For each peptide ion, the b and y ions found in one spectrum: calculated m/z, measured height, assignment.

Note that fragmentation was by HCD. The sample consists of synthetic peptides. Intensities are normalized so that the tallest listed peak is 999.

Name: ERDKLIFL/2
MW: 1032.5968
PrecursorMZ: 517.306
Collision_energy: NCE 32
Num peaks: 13
132.102 140 y1
279.170 879 y2
286.151 40 b2
321.682 100 b5++
378.224 210 b6++
392.254 20 y3
401.178 70 b3
451.758 180 b7++
452.784 50 y7++
529.273 180 b4
642.357 539 b5
755.441 999 b6
902.509 110 b7

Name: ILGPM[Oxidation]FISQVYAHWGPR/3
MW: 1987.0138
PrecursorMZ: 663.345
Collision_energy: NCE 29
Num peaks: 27
175.119 90 y1
227.175 330 b2
272.172 60 y2
284.197 90 b3
326.669 100 y5++
329.193 240 y3
362.188 40 y6++
443.720 110 y7++
493.254 110 y8++
515.273 290 y4
557.283 40 y9++
600.799 579 y10++
652.331 290 y5
657.341 380 y11++
675.353 70 b6
723.369 270 y6
730.875 529 y12++
804.393 340 y13++
852.919 220 y14++
881.430 999 y15++
886.432 490 y7
937.972 110 y16++
985.500 220 y8
1113.559 80 y9
1200.591 310 y10
1313.675 70 y11
1460.743 60 y12

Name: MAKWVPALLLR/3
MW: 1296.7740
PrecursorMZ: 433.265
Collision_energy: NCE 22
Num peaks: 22
175.119 30 y1
201.147 30 y3++
203.085 20 b2
257.689 70 y4++
288.203 170 y2
308.667 30 b5++
331.180 30 b3
341.734 999 y6++
357.194 110 b6++
392.712 100 b7++
401.287 440 y3
449.254 50 b8++
514.371 480 y4
517.259 80 b4
548.355 40 y9++
583.874 120 y10++
585.408 310 y5
616.328 390 b5
682.461 410 y6
784.417 160 b7
897.502 40 b8
967.609 20 y8

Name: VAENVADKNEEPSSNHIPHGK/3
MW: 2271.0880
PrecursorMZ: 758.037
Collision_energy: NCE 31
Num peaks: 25
147.113 110 y1
171.113 410 b2
204.134 260 y2
300.155 110 b3
341.193 150 y3
344.698 90 y6++
414.198 240 b4
438.246 999 y4
513.267 180 b5
537.278 430 y10++
551.330 110 y5
666.321 80 y12++
723.342 160 y13++
787.390 140 y14++
861.390 190 b16++
880.422 320 y16++
917.932 80 b17++
929.956 80 y17++
966.458 100 b18++
986.977 130 y18++
1051.499 180 y19++
1070.511 120 b10
1073.549 360 y10
1087.017 90 y20++
1199.554 240 b11

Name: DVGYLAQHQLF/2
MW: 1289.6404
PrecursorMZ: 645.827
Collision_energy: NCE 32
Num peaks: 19
166.086 380 y1
215.103 879 b2
272.124 999 b3
279.170 90 y2
428.737 30 y7++
435.187 270 b4
510.269 10 y8++
544.288 519 y4
548.271 80 b5
619.309 40 b6
672.346 100 y5
743.383 380 y6
747.367 20 b7
856.468 370 y7
884.426 70 b8
1012.485 170 b9
1019.531 70 y8
1076.552 360 y9
1125.569 60 b10

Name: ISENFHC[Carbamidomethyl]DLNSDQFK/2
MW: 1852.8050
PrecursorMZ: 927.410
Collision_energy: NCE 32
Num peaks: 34
147.113 500 y1
201.123 200 b2
294.181 809 y2
330.166 40 b3
422.240 360 y3
444.209 220 b4
537.267 210 y4
591.277 180 b5
615.764 70 b10++
624.299 360 y5
632.275 639 y10++
659.280 30 b11++
705.809 170 y11++
716.794 110 b12++
728.336 400 b6
738.342 360 y6
762.830 290 y12++
827.352 190 y13++
851.426 360 y7
870.868 410 y14++
888.367 200 b7
966.453 430 y8
1003.394 400 b8
1116.478 270 b9
1126.483 999 y9
1230.521 210 b10
1263.542 809 y10
1317.553 60 b11
1410.611 160 y11
1432.580 340 b12
1524.654 60 y12
1560.638 190 b13
1653.696 30 y13
1707.707 50 b14

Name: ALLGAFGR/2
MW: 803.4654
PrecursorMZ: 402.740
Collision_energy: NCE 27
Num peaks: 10
175.119 30 y1
185.128 370 b2
232.140 20 y2
298.213 30 b3
310.679 90 y6++
379.209 90 y3
450.246 140 y4
507.267 999 y5
620.352 999 y6
733.436 10 y7

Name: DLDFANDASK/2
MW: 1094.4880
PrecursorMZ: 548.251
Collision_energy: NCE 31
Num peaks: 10
147.113 30 y1
229.118 450 b2
234.145 110 y2
305.182 150 y3
344.145 290 b3
420.209 100 y4
534.252 200 y5
605.289 529 y6
752.357 500 y7
867.384 999 y8

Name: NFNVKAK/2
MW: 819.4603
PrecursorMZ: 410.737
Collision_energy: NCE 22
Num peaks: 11
147.113 90 y1
218.150 120 y2
262.119 320 b2
346.245 90 y3
353.716 330 y6++
376.162 60 b3
445.313 140 y4
475.230 50 b4
559.356 999 y5
674.362 50 b6
706.425 190 y6

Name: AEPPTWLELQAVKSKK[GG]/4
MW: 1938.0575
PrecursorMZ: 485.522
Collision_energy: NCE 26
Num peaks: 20
201.087 200 b2
261.156 30 y1
387.745 20 y6++
419.922 40 y10+++
451.775 40 y7++
476.283 60 y3
481.949 10 y11+++
496.240 30 b5
508.317 180 y8++
547.982 60 y13+++
572.838 480 y9++
580.333 999 y14+++
604.378 40 y4
629.380 270 y10++
682.320 120 b6
703.446 20 y5
722.420 40 y11++
772.943 20 y12++
774.483 30 y6
821.470 30 y13++

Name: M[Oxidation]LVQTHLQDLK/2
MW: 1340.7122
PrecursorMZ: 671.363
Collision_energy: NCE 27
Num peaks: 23
147.113 300 y1
260.197 999 y2
261.127 579 b2
360.195 739 b3
375.224 160 y3
377.216 30 y6++
488.254 80 b4
491.769 50 y8++
503.282 160 y4
541.304 360 y9++
589.301 60 b5
597.846 70 y10++
616.366 190 y5
726.360 80 b6
753.425 250 y6
839.444 100 b7
854.473 370 y7
967.503 80 b8
982.532 519 y8
1081.600 390 y9
1082.530 539 b9
1194.684 30 y10
1195.614 120 b10